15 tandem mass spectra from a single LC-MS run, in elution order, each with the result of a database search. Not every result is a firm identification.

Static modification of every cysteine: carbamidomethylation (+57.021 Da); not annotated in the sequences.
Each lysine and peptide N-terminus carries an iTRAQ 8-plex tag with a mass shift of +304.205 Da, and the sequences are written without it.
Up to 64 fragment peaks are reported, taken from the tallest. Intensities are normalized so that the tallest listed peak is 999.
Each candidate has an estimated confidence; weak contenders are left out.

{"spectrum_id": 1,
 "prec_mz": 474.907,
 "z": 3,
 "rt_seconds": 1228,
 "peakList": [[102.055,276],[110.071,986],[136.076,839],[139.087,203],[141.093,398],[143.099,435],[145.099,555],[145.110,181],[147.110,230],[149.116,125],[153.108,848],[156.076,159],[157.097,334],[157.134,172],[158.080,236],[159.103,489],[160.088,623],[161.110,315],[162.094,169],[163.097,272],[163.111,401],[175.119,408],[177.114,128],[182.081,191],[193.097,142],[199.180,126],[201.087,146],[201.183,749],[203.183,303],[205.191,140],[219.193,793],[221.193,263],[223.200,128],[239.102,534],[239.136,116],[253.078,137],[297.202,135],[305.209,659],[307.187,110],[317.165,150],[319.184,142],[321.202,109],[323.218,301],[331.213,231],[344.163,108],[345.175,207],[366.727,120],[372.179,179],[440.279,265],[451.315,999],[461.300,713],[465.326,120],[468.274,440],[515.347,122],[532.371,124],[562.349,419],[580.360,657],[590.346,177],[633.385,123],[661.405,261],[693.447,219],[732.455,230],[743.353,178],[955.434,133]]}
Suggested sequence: YPDNRPHGY
Est. probability: 0.45
Measured neutral mass: 1421.699 Da
Marked peaks:
* 110.07 = imm. H
* 136.08 = imm. Y
* 305.21 = cleaved tag
* 239.10 = y2
* 468.27 = b1
* 440.28 = a1
* 182.08 = y1
* 372.18 = y6 2+
* 743.35 = y6
* 955.43 = y8

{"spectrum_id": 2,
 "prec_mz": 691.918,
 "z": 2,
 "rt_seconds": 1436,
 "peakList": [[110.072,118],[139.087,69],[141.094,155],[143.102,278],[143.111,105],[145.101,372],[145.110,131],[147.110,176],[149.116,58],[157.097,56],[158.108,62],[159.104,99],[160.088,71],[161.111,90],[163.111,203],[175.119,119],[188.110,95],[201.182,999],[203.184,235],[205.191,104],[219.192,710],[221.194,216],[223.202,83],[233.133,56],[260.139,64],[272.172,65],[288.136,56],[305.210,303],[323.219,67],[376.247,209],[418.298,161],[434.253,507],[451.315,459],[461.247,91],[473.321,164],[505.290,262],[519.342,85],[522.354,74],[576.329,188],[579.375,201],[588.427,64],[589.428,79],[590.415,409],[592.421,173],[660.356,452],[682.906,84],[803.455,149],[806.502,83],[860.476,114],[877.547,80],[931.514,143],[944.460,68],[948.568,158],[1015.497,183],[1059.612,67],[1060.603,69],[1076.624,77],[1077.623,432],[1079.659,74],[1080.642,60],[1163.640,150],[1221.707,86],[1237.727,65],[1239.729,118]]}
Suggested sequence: EAANLGAK via the M+1 peak
Est. probability: 0.99
PTMs: only the fixed ones; Matched intensity: 25%; Source protein: thioredoxin-disulfide reductase (NADPH) (C7M84_005499, A0A3R7N326); Species: Penaeus vannamei; Measured neutral mass: 1381.821 Da (M+1 peak); Stretches of unproven order: N4-L5
Marked peaks:
* 434.25 = b1
* 451.32 = y1
* 305.21 = cleaved tag
* 505.29 = b2
* 579.38 = y3
* 576.33 = b3
* 948.57 = y7
* 803.46 = b5
* 931.51 = b7
* 860.48 = b6
* 682.91 = prec-NH3 2+
* 806.50 = y5
* 877.55 = y6
* 522.35 = y2

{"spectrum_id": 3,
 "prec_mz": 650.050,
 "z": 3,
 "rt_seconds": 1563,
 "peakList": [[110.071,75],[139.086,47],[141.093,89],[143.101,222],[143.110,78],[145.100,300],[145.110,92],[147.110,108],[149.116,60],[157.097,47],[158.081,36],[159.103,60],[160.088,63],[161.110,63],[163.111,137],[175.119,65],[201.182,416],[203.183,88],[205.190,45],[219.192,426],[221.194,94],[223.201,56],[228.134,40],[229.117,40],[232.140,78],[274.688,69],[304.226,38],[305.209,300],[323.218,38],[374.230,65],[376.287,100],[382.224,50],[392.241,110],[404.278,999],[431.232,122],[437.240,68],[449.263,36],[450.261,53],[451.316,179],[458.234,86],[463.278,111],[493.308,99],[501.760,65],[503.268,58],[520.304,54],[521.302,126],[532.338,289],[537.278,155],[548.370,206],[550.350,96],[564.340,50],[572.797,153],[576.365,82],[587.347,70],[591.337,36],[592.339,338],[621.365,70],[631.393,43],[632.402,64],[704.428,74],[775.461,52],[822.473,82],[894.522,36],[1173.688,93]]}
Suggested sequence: SAIQAPVSKPEGR
Est. probability: 0.90
PTMs: only the fixed ones; Matched intensity: 13%; Source protein: Isocitrate dehydrogenase [NAD] subunit, mitochondrial (C7M84_003030, A0A3R7MBI9); Species: Penaeus vannamei; Measured neutral mass: 1947.128 Da; Stretches of unproven order: P6-K9, P10-E11
Marked peaks:
* 548.37 = a3
* 463.28 = b2
* 392.24 = b1
* 1173.69 = y8
* 458.23 = y4
* 576.37 = b3
* 232.14 = y2
* 704.43 = b4
* 587.35 = y8 2+
* 175.12 = y1
* 775.46 = b5

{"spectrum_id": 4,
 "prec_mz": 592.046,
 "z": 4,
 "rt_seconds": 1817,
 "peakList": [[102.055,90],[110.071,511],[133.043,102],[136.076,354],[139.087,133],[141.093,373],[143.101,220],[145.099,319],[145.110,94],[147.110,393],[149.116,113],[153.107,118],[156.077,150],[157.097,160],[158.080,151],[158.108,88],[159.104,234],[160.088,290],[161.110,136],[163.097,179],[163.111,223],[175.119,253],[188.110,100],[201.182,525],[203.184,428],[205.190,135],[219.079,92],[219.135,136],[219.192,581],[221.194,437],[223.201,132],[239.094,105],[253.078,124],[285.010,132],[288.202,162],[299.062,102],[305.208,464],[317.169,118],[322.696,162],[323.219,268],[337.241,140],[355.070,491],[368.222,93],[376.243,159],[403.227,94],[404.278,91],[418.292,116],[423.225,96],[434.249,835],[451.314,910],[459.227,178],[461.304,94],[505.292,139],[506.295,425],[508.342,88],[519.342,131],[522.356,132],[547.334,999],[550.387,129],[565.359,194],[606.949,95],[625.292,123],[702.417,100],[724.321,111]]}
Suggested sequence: ELPPLDM[Oxidation]GSCDQHNK
Est. probability: 0.50
Next best: ELPP[Oxidation]LDMGSCDQHNK (0.10)
The site of the modification is ambiguous.
Measured neutral mass: 2364.155 Da
Marked peaks, taking the likeliest candidate:
* 547.33 = b2
* 451.31 = y1
* 434.25 = b1
* 110.07 = imm. H
* 305.21 = cleaved tag
* 565.36 = y2
* 519.34 = a2
* 625.29 = y8 2+
* 133.04 = imm. C(cam)
* 702.42 = y3
* 606.95 = y13 3+
* 102.06 = imm. E

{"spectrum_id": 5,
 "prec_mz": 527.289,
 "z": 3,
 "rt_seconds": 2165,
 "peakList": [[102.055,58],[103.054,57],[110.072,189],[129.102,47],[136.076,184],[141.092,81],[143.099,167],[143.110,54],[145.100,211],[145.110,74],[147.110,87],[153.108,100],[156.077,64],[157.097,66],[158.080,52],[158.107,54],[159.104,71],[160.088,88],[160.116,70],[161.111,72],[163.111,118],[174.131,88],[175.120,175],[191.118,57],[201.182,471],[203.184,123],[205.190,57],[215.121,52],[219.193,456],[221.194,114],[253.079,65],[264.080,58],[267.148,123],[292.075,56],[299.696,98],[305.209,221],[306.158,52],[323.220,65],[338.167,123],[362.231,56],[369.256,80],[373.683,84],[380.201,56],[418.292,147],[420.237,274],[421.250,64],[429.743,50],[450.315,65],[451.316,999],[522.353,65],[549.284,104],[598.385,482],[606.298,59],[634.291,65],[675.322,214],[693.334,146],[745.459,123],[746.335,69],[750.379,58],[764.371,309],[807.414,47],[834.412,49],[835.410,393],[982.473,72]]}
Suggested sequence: N[Deamidated]EGSAAFFK
Est. probability: 0.99
PTMs: deamidation on N1; Matched intensity: 42%; Source protein: ADP/ATP translocase (LVANT2, G1FEX1); Species: Penaeus vannamei; Measured neutral mass: 1578.845 Da; Stretches of unproven order: none
Marked peaks:
* 451.32 = y1
* 598.39 = y2
* 835.41 = b6
* 764.37 = b5
* 420.24 = b1
* 305.21 = cleaved tag
* 675.32 = b4-H2O
* 693.33 = b4
* 745.46 = y3
* 549.28 = b2
* 299.70 = y2 2+
* 982.47 = b7
* 606.30 = b3
* 102.06 = imm. E
* 807.41 = a6

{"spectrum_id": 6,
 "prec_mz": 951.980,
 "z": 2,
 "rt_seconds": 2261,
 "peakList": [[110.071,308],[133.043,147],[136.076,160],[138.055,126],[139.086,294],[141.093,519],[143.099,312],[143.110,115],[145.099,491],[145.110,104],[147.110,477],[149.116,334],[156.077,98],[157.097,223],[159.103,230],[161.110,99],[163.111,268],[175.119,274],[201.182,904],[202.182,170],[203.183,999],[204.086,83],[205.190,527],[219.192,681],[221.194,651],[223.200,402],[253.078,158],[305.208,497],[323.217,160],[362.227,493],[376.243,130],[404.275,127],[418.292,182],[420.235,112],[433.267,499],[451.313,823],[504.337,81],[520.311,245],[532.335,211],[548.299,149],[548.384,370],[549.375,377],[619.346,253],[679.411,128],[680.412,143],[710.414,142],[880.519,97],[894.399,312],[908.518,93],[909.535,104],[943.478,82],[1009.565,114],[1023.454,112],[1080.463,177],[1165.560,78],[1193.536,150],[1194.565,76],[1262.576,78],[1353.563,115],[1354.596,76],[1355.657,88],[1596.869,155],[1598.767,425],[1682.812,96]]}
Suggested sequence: GWACDEGLCVK
Est. probability: 0.99
PTMs: only the fixed ones; Matched intensity: 24%; Measured neutral mass: 1901.945 Da; Stretches of unproven order: C4-D5
Marked peaks:
* 451.31 = y1
* 305.21 = cleaved tag
* 362.23 = b1
* 894.40 = b5
* 619.35 = b3
* 520.31 = a2
* 1080.46 = b7
* 1193.54 = b8
* 548.30 = b2
* 133.04 = imm. C(cam)
* 710.41 = y3
* 1353.56 = b9
* 1009.57 = y6
* 1023.45 = b6
* 880.52 = y5
* 1355.66 = y9
* 943.48 = prec-NH3 2+
* 1165.56 = a8

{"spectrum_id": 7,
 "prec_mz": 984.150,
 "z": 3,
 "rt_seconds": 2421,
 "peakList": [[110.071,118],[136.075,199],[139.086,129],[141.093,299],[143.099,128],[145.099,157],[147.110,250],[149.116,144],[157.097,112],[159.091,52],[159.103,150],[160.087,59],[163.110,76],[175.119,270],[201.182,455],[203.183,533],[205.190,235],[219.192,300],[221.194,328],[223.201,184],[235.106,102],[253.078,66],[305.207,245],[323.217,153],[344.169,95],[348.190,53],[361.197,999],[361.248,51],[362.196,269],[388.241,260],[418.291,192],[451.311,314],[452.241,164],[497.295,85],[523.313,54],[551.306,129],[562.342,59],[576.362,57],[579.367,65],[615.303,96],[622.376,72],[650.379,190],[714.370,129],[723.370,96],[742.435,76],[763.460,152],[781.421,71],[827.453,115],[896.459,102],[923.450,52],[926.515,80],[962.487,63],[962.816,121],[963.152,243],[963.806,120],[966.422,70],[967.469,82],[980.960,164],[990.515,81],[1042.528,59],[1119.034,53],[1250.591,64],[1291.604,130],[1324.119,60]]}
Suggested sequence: M[Oxidation]YVLYPSSEDRDDW[Dioxidation]VYQK
Est. probability: 0.80
Measured neutral mass: 2949.428 Da
Marked peaks:
* 451.31 = y1
* 305.21 = cleaved tag
* 136.08 = imm. Y
* 452.24 = b1
* 980.96 = y13 2+
* 763.46 = b4-CH4SO
* 714.37 = b3
* 551.31 = b2-CH4SO
* 827.45 = b4
* 723.37 = y8 2+
* 615.30 = b2
* 990.52 = b5
* 926.52 = b5-CH4SO
* 742.44 = y3
* 579.37 = y2
* 562.34 = y2-NH3
* 1042.53 = y5-NH3
* 1119.03 = y15 2+
* 159.09 = imm. W

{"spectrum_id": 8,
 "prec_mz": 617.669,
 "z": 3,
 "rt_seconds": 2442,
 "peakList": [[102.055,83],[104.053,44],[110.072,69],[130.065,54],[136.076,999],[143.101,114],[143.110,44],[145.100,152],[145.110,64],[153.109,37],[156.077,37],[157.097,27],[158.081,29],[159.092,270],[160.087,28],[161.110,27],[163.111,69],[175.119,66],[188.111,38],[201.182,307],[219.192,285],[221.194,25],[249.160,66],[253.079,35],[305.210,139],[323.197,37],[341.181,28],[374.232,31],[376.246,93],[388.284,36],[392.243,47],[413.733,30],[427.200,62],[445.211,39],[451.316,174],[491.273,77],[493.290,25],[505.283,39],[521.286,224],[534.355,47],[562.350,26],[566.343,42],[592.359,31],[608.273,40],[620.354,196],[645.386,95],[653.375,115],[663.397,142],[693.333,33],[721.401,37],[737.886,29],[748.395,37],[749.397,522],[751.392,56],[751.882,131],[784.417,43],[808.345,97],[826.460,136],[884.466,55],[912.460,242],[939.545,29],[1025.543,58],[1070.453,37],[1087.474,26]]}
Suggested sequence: SEVEYLYET[Dehydrated]K
Est. probability: 0.85
PTMs: dehydration on T9; Matched intensity: 53%; Source protein: Lamin Dm0 (C7M84_010973, A0A3R7Q7T6); Species: Penaeus vannamei; Measured neutral mass: 1849.985 Da; Stretches of unproven order: none
Marked peaks:
* 136.08 = imm. Y
* 749.40 = b4
* 912.46 = b5
* 521.29 = b2
* 620.35 = b3
* 451.32 = y1
* 663.40 = y3
* 305.21 = cleaved tag
* 826.46 = y4
* 645.39 = y3-H2O
* 102.06 = imm. E
* 1025.54 = b6
* 884.47 = a5
* 534.36 = y2
* 392.24 = b1
* 721.40 = a4
* 323.20 = y3-H2O 2+
* 592.36 = a3
* 413.73 = y4 2+
* 939.55 = y5
* 493.29 = a2

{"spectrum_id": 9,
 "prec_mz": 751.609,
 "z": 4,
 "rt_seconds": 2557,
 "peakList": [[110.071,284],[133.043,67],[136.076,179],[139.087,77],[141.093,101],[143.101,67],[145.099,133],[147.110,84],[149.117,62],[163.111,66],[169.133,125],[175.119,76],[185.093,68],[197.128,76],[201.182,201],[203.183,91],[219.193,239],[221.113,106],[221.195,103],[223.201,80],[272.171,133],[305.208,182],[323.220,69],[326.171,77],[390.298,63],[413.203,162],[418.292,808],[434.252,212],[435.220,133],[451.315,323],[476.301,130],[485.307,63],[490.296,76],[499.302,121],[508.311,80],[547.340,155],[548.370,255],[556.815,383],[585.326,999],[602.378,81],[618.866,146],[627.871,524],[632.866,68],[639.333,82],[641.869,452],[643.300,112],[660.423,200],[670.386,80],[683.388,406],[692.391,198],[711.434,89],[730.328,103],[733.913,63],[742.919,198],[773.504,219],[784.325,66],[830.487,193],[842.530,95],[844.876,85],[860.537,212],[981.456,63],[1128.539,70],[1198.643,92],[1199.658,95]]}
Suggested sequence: LPSIDPVECPDGQYFNDQHTNPR
Est. probability: 0.50
Measured neutral mass: 3002.407 Da
Marked peaks:
* 418.29 = b1
* 110.07 = imm. H
* 830.49 = b5
* 136.08 = imm. Y
* 272.17 = y2
* 730.33 = y12-NH3 2+
* 844.88 = y14 2+
* 602.38 = b3
* 175.12 = y1
* 1128.54 = y9
* 133.04 = imm. C(cam)
* 981.46 = y8
* 390.30 = a1

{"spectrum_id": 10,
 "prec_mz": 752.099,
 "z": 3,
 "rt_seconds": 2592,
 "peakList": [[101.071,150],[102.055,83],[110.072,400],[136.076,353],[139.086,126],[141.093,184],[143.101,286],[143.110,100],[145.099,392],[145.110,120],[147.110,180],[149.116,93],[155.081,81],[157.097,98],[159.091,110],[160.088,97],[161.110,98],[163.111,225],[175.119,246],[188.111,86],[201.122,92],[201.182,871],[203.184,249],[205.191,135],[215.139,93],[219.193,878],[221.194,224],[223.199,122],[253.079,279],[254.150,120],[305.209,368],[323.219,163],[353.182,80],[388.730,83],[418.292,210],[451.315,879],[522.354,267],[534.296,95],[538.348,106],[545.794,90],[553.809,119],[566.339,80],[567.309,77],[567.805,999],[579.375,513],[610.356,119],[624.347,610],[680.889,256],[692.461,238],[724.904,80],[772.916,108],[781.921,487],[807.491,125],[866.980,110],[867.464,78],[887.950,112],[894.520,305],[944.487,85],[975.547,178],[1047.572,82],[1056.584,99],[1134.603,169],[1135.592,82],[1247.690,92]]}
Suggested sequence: SIRDETQIISDLGAK
Est. probability: 0.99
PTMs: only the fixed ones; Matched intensity: 41%; Source protein: Dolichyl-diphosphooligosaccharide--protein glycosyltransferase subunit 1 (C7M84_024980, A0A3R7MHH3); Species: Penaeus vannamei; Measured neutral mass: 2253.275 Da; Stretches of unproven order: S1-D4, E5-Q7
Marked peaks:
* 567.81 = b7 2+
* 451.32 = y1
* 624.35 = b8 2+
* 579.38 = y3
* 781.92 = b11 2+
* 305.21 = cleaved tag
* 894.52 = y6
* 522.35 = y2
* 680.89 = b9 2+
* 692.46 = y4
* 1134.60 = b7
* 101.07 = imm. Q
* 807.49 = y5
* 866.98 = b13 2+
* 772.92 = b11-H2O 2+
* 1247.69 = b8
* 388.73 = b4 2+
* 102.06 = imm. E

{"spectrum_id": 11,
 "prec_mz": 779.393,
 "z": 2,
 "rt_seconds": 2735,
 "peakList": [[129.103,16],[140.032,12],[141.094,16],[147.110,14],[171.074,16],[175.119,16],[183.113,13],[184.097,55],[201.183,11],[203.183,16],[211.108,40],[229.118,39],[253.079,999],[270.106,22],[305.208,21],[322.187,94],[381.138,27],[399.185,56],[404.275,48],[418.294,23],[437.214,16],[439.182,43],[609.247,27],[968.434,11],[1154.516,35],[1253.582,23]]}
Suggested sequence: VWSVETDDFR
Est. probability: 0.90
PTMs: only the fixed ones; Matched intensity: 10%; Measured neutral mass: 1556.771 Da; Stretches of unproven order: S3-D7
Marked peaks:
* 322.19 = y2
* 1154.52 = y9
* 175.12 = y1
* 437.21 = y3
* 968.43 = y8

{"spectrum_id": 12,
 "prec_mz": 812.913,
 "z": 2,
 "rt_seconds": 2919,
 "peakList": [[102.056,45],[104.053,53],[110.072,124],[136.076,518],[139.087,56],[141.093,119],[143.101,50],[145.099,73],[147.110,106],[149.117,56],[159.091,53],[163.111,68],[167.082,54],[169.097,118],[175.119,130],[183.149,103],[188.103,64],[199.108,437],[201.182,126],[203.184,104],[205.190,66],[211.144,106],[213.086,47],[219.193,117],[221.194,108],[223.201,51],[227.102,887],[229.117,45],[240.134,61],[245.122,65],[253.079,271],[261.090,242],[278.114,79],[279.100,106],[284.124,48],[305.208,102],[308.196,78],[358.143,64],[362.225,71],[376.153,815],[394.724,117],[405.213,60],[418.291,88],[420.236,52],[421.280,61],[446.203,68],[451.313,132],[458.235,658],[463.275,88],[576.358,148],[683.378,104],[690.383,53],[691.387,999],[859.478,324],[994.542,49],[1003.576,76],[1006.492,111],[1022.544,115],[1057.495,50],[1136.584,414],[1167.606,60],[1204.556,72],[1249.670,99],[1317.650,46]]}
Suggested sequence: GTIDPAYNIPEM
Est. probability: 0.99
PTMs: only the fixed ones; Matched intensity: 61%; Measured neutral mass: 1623.811 Da; Stretches of unproven order: G1-T2, P5-A6, E11-M12
Marked peaks:
* 691.39 = b4
* 227.10 = internal PE
* 376.15 = y3
* 136.08 = imm. Y
* 199.11 = internal PE-CO
* 1136.58 = b8
* 859.48 = b6
* 261.09 = y2-H2O
* 576.36 = b3
* 169.10 = internal PA
* 1022.54 = b7
* 279.10 = y2
* 211.14 = internal IP
* 183.15 = internal IP-CO
* 1249.67 = b9
* 463.28 = b2
* 278.11 = internal YN
* 446.20 = internal PAYN
* 358.14 = y3-H2O
* 104.05 = imm. M
* 994.54 = a7
* 284.12 = internal DPA
* 213.09 = internal DP
* 229.12 = internal ID
* 102.06 = imm. E

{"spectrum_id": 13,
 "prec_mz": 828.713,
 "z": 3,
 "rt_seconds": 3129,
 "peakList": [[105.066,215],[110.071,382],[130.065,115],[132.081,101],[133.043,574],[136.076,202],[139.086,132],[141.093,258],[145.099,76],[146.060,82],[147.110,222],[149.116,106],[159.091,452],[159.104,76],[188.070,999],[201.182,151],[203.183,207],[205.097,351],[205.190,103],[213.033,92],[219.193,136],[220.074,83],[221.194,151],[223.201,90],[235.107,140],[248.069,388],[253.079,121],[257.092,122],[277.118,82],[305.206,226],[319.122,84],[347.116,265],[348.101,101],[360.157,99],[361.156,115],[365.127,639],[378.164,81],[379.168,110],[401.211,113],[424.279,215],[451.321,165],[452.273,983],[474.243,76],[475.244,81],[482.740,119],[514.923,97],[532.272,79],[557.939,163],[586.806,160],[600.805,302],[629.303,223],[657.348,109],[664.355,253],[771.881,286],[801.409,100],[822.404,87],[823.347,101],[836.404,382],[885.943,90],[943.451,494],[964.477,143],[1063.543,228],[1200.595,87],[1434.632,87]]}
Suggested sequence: FPDHYVHLGGDEVDFSCW
Est. probability: 0.99
PTMs: only the fixed ones; Matched intensity: 57%; Source protein: beta-N-acetylhexosaminidase (C7M84_017251, A0A423SKW6); Species: Penaeus vannamei; Measured neutral mass: 2483.117 Da; Stretches of unproven order: P2-D3, G9-D11, F15-S16
Marked peaks:
* 452.27 = b1
* 365.13 = y2
* 133.04 = imm. C(cam)
* 943.45 = b14 2+
* 159.09 = imm. W
* 248.07 = internal SC
* 836.40 = b12 2+
* 110.07 = imm. H
* 205.10 = y1
* 600.81 = b7 2+
* 771.88 = b11 2+
* 347.12 = y2-H2O
* 664.36 = b3
* 1063.54 = b6
* 424.28 = a1
* 136.08 = imm. Y
* 964.48 = b5
* 235.11 = internal FS
* 482.74 = b5 2+
* 401.21 = b4 2+
* 657.35 = b8 2+
* 801.41 = b4
* 885.94 = b13 2+
* 1200.60 = b7
* 220.07 = internal SC-CO
* 532.27 = b6 2+

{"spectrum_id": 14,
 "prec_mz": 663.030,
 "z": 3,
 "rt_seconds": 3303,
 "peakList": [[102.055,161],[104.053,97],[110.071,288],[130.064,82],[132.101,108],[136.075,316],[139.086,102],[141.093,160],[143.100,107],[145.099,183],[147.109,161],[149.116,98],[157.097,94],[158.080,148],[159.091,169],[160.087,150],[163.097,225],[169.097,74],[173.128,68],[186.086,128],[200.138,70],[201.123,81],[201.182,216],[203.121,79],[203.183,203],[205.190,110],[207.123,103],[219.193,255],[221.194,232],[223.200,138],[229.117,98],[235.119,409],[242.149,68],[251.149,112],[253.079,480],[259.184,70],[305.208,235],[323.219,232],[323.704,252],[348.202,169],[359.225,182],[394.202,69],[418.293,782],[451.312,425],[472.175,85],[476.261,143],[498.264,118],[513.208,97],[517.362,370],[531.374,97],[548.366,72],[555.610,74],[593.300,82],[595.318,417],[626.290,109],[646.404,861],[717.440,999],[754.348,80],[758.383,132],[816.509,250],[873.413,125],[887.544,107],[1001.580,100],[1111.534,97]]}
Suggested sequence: LVEAVANLDYPHIQT
Est. probability: 0.99
PTMs: only the fixed ones; Matched intensity: 54%; Measured neutral mass: 1986.068 Da; Stretches of unproven order: H12-T15
Marked peaks:
* 717.44 = b4
* 646.40 = b3
* 418.29 = b1
* 595.32 = y5
* 235.12 = internal PH
* 517.36 = b2
* 136.08 = imm. Y
* 110.07 = imm. H
* 816.51 = b5
* 305.21 = cleaved tag
* 348.20 = internal PHI
* 102.06 = y1-H2O
* 476.26 = internal PHIQ
* 758.38 = y6
* 186.09 = internal AN
* 873.41 = y7
* 498.26 = y4
* 251.15 = internal HI
* 887.54 = b6
* 207.12 = internal PH-CO
* 1001.58 = b7
* 229.12 = internal VE
* 513.21 = internal DYPH
* 201.12 = internal VE-CO
* 242.15 = internal IQ

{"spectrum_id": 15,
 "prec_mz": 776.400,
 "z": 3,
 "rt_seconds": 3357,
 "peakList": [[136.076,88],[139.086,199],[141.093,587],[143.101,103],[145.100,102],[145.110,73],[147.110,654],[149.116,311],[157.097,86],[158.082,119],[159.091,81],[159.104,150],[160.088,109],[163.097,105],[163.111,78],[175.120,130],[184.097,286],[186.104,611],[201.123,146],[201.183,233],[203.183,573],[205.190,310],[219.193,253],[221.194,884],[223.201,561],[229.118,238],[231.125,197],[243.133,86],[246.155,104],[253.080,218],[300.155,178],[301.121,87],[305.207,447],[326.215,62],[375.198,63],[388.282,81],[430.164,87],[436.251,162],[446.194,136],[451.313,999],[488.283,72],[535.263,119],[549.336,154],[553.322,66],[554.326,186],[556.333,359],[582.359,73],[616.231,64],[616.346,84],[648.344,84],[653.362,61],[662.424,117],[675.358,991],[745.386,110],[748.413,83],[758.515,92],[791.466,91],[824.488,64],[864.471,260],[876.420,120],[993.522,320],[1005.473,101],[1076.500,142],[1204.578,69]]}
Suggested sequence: MLLESDLQAEM[Oxidation]EQLEAR via the M+1 peak
Est. probability: 0.90
PTMs: oxidation on M11; Matched intensity: 11%; Measured neutral mass: 2326.178 Da (M+1 peak); Stretches of unproven order: S5-D6, L7-M11
Marked peaks:
* 993.52 = b6
* 300.16 = y5-NH3 2+
* 436.25 = b1
* 549.34 = b2
* 175.12 = y1
* 662.42 = b3
* 745.39 = y6
* 246.16 = y2
* 791.47 = b4
* 616.35 = y5
* 488.28 = y4
* 375.20 = y3

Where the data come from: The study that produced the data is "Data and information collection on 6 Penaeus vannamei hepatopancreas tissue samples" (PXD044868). This sample is of Penaeus vannamei origin. Shrimp (Penaeus vannamei) were injected with dsRNA against interferon regulatory factor (PvIRF) or control EGFP dsRNA, then infected with white spot syndrome virus 12 h later. Hepatopancreas was collected 12 h after infection, pooled into three subgroups per group, and profiled by iTRAQ quantitative proteomics. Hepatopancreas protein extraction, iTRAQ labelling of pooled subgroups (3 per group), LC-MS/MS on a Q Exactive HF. The protein sample was treated with trypsin for digestion. Analysis was carried out on Q Exactive HF.